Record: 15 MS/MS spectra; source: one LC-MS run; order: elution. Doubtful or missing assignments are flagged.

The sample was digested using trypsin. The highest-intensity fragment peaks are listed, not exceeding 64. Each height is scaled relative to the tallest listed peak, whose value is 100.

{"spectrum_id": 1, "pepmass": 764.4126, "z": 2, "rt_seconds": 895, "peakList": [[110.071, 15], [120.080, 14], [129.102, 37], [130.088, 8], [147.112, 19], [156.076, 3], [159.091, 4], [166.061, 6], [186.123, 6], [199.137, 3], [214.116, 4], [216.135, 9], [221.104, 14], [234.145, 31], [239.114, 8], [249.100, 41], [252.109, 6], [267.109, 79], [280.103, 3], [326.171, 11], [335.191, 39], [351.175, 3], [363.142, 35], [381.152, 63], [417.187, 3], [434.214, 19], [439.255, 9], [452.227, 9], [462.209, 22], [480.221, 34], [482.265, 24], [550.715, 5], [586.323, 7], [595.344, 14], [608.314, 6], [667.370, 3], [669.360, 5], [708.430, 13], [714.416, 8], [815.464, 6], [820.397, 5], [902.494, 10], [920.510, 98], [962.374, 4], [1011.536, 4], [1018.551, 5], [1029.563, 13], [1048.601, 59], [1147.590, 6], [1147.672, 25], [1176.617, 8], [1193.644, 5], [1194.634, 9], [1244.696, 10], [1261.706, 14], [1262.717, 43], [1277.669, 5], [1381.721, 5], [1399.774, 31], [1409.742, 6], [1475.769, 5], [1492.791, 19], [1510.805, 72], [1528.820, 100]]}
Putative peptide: EHNVKPDILFTSK
Est. probability: 0.99
Mods: none | Order taken from the database: E1-H2, P6-D7
Fragment annotation:
920.510	y(8)
267.109	b(2)
381.152	b(3)
1048.601	y(9)
249.100	b(2)-H2O
335.191	y(3)
129.102	y(1)-H2O
363.142	b(3)-H2O
480.221	b(4)
234.145	y(2)
1147.672	y(10)
482.265	y(4)
462.209	b(4)-H2O
147.112	y(1)
110.071	immonium H
120.080	immonium F
1261.706	y(11)
595.344	y(5)
708.430	y(6)
326.171	internal-PDI
902.494	y(8)-H2O
1244.696	y(11)-NH3
452.227	a(4)
439.255	internal-PDIL
216.135	y(2)-H2O
130.088	y(1)-NH3
239.114	a(2)
1176.617	b(10)-NH3
586.323	internal-PDILF
252.109	internal-HN
608.314	b(5)
1277.669	b(11)-NH3
1381.721	b(12)
820.397	b(7)
1193.644	b(10)
351.175	internal-HNV

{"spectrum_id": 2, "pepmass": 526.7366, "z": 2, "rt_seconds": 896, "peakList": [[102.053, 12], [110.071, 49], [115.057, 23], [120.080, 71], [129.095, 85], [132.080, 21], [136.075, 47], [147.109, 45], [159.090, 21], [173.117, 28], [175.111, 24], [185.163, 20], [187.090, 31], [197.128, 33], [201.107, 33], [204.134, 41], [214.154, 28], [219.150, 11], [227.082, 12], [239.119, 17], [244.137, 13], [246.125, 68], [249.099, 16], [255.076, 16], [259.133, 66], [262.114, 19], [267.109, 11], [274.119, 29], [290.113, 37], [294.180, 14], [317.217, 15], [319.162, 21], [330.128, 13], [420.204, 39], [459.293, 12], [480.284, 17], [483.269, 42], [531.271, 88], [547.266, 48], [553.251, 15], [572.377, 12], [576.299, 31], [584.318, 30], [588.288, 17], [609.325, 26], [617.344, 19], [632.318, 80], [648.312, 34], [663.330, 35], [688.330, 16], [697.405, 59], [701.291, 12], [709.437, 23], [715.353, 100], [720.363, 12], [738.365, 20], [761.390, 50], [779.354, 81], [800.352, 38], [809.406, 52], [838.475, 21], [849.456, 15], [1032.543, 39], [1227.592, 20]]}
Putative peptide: SWM[Oxidation]TPMGAR
Est. probability: 0.60
Not ruled out: SWMTPM[Oxidation]GAR - 0.30
Fragment annotation, assuming the first:
715.353	y(7)-CH4SO
531.271	y(5)
779.354	y(7)
632.318	y(6)
246.125	a(2)
274.119	b(2)
159.090	immonium W
Likely interfering peptide: VFTHEADLSGVTGDK, 3+, precursor 525.93. Ions: y(3) 319.162, y(6) 576.299, y(7) 663.330, b(7) 800.352

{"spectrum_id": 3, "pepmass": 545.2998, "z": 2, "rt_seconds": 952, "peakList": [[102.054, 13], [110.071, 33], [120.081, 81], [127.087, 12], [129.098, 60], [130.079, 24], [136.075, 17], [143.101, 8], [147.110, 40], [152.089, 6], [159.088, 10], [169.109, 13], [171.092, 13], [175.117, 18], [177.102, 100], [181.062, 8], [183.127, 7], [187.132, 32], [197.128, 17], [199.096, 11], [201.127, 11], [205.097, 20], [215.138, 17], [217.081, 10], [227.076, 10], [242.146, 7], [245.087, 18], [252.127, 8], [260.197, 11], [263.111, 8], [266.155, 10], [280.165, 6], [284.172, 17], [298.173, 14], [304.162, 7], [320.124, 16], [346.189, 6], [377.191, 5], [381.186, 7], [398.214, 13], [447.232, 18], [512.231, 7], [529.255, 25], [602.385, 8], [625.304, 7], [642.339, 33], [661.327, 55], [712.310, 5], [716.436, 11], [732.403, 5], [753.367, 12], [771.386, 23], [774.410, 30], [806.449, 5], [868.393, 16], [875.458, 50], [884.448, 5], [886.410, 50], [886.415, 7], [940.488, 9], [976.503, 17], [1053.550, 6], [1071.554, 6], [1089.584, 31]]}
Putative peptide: LTTLDVTGNR
Est. probability: 0.99
Mods: none | Order taken from the database: D5-V6, G8-N9
Fragment annotation:
661.327	y(6)
875.458	y(8)
1089.584	prec
774.410	y(7)
175.117	y(1)
447.232	y(4)
976.503	y(9)
197.128	b(2)-H2O
215.138	b(2)
298.173	b(3)-H2O
346.189	y(3)
Likely interfering peptide: GFDELMNHK, 2+, precursor 545.75. Ions: b(2) 205.097, y(2) 284.172, b(3) 320.124, y(3) 398.214, y(4) 529.255, y(5) 642.339, y(6) 771.386, y(7) 886.410

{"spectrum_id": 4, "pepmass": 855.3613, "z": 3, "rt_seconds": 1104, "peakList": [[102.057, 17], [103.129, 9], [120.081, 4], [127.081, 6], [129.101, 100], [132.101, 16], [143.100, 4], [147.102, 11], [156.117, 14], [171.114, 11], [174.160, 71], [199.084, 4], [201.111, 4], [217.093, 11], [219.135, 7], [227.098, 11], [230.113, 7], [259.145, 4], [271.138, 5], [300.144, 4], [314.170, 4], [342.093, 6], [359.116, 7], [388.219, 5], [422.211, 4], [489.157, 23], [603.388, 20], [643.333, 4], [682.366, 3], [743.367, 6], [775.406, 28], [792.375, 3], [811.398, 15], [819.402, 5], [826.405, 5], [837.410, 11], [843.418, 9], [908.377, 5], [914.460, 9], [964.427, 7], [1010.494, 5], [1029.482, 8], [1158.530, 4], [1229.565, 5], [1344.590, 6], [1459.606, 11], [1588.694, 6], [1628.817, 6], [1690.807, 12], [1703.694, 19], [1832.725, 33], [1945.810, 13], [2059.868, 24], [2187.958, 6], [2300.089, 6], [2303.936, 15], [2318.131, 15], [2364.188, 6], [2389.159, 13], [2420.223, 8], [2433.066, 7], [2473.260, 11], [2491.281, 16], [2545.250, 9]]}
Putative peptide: KKQEEEAADEADDEDELDQDEL
Est. probability: 0.99
Mods: none | Order taken from the database: Q3-E5, E6-A7, E14-D15, D18-D20
Fragment annotation:
129.101	b(2) 2+
1832.725	b(16)
1703.694	b(15)
132.101	y(1)
2303.936	b(20)
1945.810	b(17)
1459.606	b(13)
843.418	b(7)
914.460	b(8)
1029.482	b(9)
359.116	internal-DQD
1344.590	b(12)
1229.565	b(11)
826.405	b(7)-NH3
1158.530	b(10)
422.211	b(7) 2+
643.333	b(5)

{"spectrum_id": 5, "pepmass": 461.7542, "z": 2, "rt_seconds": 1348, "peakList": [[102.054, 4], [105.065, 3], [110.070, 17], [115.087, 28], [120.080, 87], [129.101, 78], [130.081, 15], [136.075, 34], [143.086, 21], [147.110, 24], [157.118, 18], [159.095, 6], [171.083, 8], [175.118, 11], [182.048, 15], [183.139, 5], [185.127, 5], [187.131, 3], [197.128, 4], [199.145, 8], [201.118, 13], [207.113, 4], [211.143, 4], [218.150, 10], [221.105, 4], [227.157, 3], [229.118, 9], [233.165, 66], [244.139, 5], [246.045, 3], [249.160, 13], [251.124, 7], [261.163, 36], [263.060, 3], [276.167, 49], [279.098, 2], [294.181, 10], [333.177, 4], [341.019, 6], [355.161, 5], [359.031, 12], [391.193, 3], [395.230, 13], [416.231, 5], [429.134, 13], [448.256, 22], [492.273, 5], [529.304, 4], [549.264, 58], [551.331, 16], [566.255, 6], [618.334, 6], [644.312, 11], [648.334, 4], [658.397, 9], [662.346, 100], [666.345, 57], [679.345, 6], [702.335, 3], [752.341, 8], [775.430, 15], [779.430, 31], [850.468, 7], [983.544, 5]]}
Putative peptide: FLISADTR
Est. probability: 0.99
Mods: none | Order taken from the database: S4-A5
Fragment annotation:
662.346	y(6)
120.080	immonium F
233.165	a(2)
549.264	y(5)
276.167	y(2)
261.163	b(2)
775.430	y(7)
175.118	y(1)
391.193	y(3)

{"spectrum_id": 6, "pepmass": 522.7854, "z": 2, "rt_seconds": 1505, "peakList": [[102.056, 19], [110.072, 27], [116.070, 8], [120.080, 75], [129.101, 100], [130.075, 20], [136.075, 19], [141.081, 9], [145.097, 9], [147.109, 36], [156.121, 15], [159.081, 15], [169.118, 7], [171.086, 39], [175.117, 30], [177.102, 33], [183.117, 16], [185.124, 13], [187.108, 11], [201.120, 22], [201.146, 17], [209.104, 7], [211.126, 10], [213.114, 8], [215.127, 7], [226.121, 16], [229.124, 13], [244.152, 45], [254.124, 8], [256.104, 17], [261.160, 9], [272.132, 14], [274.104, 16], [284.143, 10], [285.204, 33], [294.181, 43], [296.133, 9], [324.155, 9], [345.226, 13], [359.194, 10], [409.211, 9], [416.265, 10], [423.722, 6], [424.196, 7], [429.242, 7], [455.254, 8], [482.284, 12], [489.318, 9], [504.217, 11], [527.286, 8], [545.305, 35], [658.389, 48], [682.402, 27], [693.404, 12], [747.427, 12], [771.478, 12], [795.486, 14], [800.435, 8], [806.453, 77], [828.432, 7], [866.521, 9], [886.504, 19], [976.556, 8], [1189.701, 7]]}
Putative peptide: ASDILELQR
Est. probability: 0.90
Mods: none | Order taken from the database: A1-S2, L7-Q8
Fragment annotation:
658.389	y(5)
545.305	y(4)
175.117	y(1)
886.504	y(7)
102.056	immonium E
274.104	b(3)
771.478	y(6)
416.265	y(3)

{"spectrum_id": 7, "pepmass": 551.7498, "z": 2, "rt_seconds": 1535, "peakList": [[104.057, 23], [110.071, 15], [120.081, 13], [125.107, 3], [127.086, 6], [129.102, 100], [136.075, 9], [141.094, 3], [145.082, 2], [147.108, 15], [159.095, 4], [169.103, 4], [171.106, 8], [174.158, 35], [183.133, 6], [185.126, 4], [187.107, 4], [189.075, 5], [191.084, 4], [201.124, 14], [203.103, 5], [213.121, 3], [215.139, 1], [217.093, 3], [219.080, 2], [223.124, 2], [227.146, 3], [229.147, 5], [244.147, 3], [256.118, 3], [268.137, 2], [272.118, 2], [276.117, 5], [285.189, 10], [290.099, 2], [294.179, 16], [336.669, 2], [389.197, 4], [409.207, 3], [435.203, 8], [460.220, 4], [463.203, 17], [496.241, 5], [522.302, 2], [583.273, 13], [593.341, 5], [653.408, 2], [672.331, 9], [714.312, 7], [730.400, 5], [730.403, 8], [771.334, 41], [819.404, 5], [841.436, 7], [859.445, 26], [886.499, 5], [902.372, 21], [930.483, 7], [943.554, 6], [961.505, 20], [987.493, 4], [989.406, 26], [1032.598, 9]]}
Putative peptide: LSMGMSSDFK
Est. probability: 0.99
Mods: none | Order taken from the database: F9-K10
Fragment annotation:
129.102	y(1)-H2O
771.334	y(7)
989.406	y(9)
902.372	y(8)
294.179	y(2)
201.124	b(2)
120.081	immonium F
583.273	y(5)
714.312	y(6)
496.241	y(4)
409.207	y(3)
290.099	internal-SSD

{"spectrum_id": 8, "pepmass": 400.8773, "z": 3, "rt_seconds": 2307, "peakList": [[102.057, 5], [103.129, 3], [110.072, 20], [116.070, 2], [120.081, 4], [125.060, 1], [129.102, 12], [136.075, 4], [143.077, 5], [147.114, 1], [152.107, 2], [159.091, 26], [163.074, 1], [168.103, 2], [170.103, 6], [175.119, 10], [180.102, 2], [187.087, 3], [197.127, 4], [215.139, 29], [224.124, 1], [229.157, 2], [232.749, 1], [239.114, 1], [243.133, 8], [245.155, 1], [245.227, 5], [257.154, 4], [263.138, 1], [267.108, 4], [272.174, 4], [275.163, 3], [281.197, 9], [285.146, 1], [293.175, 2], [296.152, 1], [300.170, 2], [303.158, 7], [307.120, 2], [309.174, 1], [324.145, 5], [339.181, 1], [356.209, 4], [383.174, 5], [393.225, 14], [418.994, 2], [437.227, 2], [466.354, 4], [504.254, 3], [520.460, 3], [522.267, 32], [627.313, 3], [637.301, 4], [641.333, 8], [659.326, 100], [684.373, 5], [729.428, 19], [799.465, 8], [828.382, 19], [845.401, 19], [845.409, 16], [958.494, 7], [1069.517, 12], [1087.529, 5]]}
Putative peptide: LELWHEAFR
Est. probability: 0.99
Mods: none | Order taken from the database: A7-F8
Fragment annotation:
659.326	y(5)
522.267	y(4)
215.139	a(2)
159.091	immonium W
110.072	immonium H
845.401	y(6)
828.382	y(6)-NH3
393.225	y(3)
1069.517	y(8)-H2O
175.119	y(1)
243.133	b(2)
958.494	y(7)
324.145	internal-WH
1087.529	y(8)
272.174	internal-LW-CO
267.108	internal-HE
120.081	immonium F
504.254	y(4)-H2O
437.227	internal-LWH
300.170	internal-LW
296.152	internal-WH-CO
239.114	internal-HE-CO

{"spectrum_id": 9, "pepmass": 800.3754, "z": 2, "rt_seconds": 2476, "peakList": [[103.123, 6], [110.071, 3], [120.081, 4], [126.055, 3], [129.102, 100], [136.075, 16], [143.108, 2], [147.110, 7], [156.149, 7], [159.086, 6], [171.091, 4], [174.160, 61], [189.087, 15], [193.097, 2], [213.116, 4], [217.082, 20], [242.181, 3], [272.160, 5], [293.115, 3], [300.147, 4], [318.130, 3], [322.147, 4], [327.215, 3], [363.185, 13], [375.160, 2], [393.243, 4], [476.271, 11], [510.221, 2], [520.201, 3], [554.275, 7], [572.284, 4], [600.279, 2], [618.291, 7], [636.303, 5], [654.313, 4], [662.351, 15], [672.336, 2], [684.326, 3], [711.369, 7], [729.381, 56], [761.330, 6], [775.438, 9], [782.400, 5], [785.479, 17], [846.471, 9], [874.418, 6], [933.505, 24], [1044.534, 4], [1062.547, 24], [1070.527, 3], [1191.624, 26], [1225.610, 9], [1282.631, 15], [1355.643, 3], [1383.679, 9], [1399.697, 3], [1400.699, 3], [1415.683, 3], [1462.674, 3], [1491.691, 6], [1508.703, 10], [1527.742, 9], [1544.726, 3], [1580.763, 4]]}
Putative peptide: SETGYESALWLSEK
Est. probability: 0.90
Mods: none | Order taken from the database: S1-E2, S12-K14
Fragment annotation:
129.102	y(1)-H2O
1062.547	y(9)
933.505	y(8)
217.082	b(2)
136.075	immonium Y
662.351	y(5)
189.087	a(2)
1282.631	y(11)
363.185	y(3)
476.271	y(4)
775.438	y(6)
1383.679	y(12)
846.471	y(7)
1225.610	y(10)
272.160	internal-SAL
1044.534	y(9)-H2O
318.130	b(3)
520.201	b(5)-H2O

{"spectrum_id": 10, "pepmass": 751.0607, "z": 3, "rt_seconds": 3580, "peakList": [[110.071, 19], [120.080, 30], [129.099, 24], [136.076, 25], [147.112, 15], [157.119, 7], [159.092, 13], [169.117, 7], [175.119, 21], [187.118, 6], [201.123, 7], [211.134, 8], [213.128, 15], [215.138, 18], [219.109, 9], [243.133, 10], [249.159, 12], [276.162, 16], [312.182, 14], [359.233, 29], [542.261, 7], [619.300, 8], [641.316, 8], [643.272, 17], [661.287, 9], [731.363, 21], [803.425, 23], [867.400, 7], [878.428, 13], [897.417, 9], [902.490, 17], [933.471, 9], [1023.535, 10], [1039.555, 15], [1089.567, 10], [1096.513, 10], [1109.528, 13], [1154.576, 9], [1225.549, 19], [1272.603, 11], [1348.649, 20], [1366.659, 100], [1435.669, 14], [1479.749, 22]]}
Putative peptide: ELSMVVLLPDDHVALSEVER
Est. probability: 0.90
Mods: none | Order taken from the database: E1-L2, S3-L7, P9-D10, A14-L15, S16-E19
Fragment annotation:
1366.659	y(12)
803.425	y(7)
1479.749	y(13)
731.363	y(13)-H2O 2+
175.119	y(1)
1348.649	y(12)-H2O
110.071	immonium H
215.138	a(2)
902.490	y(8)
1039.555	y(9)
243.133	b(2)
1154.576	y(10)
619.300	y(5)
201.123	internal-LS
542.261	b(5)-H2O

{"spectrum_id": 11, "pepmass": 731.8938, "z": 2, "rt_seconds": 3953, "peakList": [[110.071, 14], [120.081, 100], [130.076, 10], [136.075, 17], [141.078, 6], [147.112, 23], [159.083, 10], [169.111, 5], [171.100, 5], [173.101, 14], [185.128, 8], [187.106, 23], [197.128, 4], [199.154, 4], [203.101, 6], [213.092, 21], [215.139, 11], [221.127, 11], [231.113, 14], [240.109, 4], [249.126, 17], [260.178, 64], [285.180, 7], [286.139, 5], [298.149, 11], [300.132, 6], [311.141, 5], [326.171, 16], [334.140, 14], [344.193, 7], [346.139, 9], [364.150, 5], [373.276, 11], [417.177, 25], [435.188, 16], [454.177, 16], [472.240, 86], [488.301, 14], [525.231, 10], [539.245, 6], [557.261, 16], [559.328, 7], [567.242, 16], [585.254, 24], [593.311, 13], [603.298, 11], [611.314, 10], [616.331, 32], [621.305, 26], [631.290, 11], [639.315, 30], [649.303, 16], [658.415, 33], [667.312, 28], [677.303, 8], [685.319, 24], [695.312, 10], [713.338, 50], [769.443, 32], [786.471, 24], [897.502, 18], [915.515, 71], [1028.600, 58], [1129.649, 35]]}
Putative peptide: ADFTLEQGLDLLK
Est. probability: 0.99
Mods: none | Order taken from the database: A1-F3, G8-L9
Fragment annotation:
120.081	immonium F
472.240	internal-TLEQ
915.515	y(8)
1028.600	y(9)
1129.649	y(10)
658.415	y(6)
769.443	y(7)-NH3
417.177	b(4)-H2O
786.471	y(7)
147.112	y(1)
897.502	y(8)-H2O
435.188	b(4)
488.301	y(4)
334.140	b(3)
373.276	y(3)
346.139	internal-DFT-H2O
286.139	internal-GLD
364.150	internal-DFT

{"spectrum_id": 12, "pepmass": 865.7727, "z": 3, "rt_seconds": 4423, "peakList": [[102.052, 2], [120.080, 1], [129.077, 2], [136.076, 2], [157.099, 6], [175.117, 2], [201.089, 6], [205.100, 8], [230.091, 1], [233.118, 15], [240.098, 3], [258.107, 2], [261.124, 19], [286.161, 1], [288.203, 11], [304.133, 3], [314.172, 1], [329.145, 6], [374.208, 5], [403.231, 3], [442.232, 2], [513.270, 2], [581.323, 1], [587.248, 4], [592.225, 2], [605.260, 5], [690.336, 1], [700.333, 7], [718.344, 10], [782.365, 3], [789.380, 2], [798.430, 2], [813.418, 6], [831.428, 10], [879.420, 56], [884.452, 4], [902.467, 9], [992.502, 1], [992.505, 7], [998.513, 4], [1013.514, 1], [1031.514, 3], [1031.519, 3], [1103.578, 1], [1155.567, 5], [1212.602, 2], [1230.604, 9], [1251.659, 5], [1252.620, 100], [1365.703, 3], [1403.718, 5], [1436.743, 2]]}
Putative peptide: TMAETALIAEQAIPYIPTYDDLR
Est. probability: 0.99
Mods: none | Order taken from the database: T1-A3, E4-A6, T18-D20
Fragment annotation:
1252.620	y(10)
879.420	y(7)
261.124	internal-PY
288.203	y(2)
718.344	b(7)
831.428	b(8)
1230.604	b(12)
902.467	b(9)
205.100	a(2)
700.333	b(7)-H2O
992.505	y(8)
813.418	b(8)-H2O
329.145	internal-AEQ
201.089	internal-AE
374.208	internal-IPY
1155.567	y(9)
605.260	b(6)
587.248	b(6)-H2O
884.452	b(9)-H2O
403.231	y(3)
1365.703	y(11)
782.365	y(6)
1031.514	b(10)
304.133	b(3)
240.098	internal-EQ-H2O
258.107	internal-EQ
1212.602	b(12)-H2O
175.117	y(1)
442.232	internal-IAEQ
136.076	immonium Y
1436.743	y(12)
592.225	internal-PTYDD
314.172	internal-IAE

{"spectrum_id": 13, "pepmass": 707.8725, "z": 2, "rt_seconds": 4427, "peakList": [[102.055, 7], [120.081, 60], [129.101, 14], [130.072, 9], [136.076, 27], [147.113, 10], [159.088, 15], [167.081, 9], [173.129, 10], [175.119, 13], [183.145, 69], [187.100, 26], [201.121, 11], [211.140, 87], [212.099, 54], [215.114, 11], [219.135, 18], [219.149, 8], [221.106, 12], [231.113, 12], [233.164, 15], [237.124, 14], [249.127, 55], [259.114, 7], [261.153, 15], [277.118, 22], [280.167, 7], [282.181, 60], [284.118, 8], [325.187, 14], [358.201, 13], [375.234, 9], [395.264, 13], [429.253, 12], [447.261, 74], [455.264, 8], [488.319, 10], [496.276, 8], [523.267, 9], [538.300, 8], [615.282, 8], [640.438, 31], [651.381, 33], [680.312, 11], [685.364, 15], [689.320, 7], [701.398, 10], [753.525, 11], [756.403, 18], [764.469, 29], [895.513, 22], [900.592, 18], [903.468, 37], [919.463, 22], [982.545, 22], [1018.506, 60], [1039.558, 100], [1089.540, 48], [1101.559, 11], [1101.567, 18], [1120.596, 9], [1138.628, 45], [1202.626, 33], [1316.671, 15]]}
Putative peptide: EFVGSMLYLLSR
Est. probability: 0.99
Mods: none | Order taken from the database: E1-F2, L10-S11
Fragment annotation:
1039.558	y(9)
120.081	immonium F
249.127	a(2)
1138.628	y(10)
651.381	y(5)
764.469	y(6)
136.076	immonium Y
982.545	y(8)
277.118	b(2)
895.513	y(7)
175.119	y(1)
488.319	y(4)
375.234	y(3)
102.055	a(1)

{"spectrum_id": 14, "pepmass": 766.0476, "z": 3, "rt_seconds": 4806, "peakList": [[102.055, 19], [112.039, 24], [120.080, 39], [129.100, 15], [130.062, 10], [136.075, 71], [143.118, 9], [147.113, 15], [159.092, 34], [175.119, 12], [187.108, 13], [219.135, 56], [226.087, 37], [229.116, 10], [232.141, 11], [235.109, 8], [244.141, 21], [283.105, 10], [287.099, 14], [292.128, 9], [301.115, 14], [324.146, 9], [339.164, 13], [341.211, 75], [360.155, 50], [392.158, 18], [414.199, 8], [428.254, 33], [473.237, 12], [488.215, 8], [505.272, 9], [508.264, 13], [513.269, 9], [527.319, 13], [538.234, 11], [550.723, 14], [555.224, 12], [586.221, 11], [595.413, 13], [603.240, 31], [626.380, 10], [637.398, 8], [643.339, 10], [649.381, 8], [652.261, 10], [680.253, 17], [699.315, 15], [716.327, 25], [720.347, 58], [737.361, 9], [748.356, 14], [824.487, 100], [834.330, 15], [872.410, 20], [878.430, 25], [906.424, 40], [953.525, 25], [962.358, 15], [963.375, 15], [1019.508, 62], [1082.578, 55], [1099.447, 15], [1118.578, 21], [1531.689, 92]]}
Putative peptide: [Acetyl]-SNPFDLLGNDVEEPTVVSPPK
Est. probability: 0.99
Mods: acetylation on the N-terminus | Order taken from the database: S1-F4, L7-V11, P14-T15, S18-P20
Fragment annotation:
824.487	y(8)
1082.578	y(10)
360.155	internal-PFD
120.080	immonium F
428.254	y(4)
603.240	b(5)
953.525	y(9)
716.327	b(6)
102.055	a(1)
147.113	y(1)
287.099	internal-GND
527.319	y(5)
473.237	internal-PFDL
586.221	b(5)-NH3
626.380	y(6)
488.215	b(4)

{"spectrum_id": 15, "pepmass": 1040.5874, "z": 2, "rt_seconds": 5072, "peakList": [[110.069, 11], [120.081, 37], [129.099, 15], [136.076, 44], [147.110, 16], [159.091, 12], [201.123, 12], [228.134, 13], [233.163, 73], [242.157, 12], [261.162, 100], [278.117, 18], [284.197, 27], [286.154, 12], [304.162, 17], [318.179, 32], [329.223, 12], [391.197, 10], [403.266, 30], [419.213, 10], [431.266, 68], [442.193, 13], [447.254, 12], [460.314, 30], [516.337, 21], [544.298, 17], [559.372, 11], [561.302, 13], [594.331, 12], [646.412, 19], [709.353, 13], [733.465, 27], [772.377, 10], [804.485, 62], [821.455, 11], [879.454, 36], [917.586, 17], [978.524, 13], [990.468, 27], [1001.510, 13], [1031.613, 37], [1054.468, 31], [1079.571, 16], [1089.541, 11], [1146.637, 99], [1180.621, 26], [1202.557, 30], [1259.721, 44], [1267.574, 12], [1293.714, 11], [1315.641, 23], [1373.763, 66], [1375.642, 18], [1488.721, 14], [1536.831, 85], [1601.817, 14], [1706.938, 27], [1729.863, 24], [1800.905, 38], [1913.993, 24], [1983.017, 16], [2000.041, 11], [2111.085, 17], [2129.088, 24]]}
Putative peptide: IFIGIYNIDNIASSVSIIK
Est. probability: 0.99
Mods: none | Order taken from the database: I1-F2, N10-I11, A12-S13, S16-I18
Fragment annotation:
261.162	b(2)
1146.637	y(11)
1536.831	y(14)
233.163	a(2)
431.266	b(4)
1373.763	y(13)
804.485	y(8)
1259.721	y(12)
136.076	immonium Y
1031.613	y(10)
120.081	immonium F
318.179	internal-FIG
460.314	y(4)
1706.938	y(16)
284.197	internal-IGI
646.412	y(6)
147.110	y(1)
228.134	internal-NI
201.123	internal-SI
559.372	y(5)
821.455	b(7)
391.197	internal-IYN